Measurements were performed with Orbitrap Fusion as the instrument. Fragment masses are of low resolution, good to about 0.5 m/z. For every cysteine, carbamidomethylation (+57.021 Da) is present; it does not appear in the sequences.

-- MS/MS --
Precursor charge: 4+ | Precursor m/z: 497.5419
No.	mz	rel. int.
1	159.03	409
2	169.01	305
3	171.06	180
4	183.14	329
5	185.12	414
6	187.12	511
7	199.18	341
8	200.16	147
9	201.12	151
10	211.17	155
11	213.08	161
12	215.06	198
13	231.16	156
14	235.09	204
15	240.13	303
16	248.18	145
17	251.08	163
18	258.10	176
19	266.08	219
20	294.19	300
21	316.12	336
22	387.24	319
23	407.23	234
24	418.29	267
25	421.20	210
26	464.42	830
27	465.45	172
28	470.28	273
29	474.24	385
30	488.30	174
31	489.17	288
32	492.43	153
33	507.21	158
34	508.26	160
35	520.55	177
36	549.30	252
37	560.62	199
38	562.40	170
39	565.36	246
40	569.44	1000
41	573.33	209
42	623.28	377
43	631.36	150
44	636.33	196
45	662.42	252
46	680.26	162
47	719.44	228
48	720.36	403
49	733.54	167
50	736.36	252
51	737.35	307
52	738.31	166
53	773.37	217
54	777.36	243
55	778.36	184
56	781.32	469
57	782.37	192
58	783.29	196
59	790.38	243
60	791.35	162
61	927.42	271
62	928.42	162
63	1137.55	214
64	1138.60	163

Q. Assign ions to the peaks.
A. y3^2 at 211.17 | b4 at 418.29 | y3 at 421.20 | y7^2 at 464.42 | b9^2 at 474.24 | y4 at 549.30 | b5 at 565.36 | y9^2 at 569.44 | b6 at 636.33 | y5 at 662.42 | b7-18 at 719.44 | b13^2 or b7-17 at 720.36 | b7 at 737.35 | b7 isotope at 738.31 | y6-17 at 773.37 | y6 at 790.38 | y7 at 927.42 | y7 isotope at 928.42 | y9 at 1137.55 | y9 isotope at 1138.60

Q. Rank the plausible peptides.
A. K[Label:13C(6)15N(2)]LPAFATIPIHQLQHEK[Label:13C(6)15N(2)]
Est. probability: 99%
Not ruled out: none in contention